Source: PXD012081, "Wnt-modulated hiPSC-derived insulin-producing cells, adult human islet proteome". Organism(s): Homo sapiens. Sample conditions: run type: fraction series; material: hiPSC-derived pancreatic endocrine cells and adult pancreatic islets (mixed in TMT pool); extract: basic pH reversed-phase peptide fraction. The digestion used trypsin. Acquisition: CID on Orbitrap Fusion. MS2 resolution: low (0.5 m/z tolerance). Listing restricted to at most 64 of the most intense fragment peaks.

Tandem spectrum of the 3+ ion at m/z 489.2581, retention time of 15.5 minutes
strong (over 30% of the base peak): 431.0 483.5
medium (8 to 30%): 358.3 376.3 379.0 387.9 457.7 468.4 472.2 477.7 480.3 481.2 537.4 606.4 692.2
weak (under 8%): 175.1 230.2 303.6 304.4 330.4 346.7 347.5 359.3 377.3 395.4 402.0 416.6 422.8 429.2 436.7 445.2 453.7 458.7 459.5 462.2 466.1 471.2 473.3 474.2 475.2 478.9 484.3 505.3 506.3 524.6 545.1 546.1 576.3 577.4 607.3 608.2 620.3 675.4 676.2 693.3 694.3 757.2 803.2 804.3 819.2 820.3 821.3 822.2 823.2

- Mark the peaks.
  y1 = 376.3; y2 = 505.3; y3 = 606.4; y5(2+) = 387.9; b4 = 692.2; b4(2+) = 346.7; b6(2+) = 431.0; b7(2+) = 481.2; y1-18 = 358.3; b7-18(2+) = 472.2; y5-18(2+) or y5-17(2+) = 379.0; parent-18(3+) = 483.5; y1 M+1 = 377.3; y2 M+1 = 506.3; y3 M+1 = 607.3; b4 M+1 = 693.3

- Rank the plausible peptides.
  {"[TMT6plex]-DAEM[Oxidation]PATEK[TMT6plex]": 0.99}

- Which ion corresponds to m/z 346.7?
  You are looking at b4(2+) at m/z 346.7, which corresponds to the first 4 residues (DAEM), charge 2+.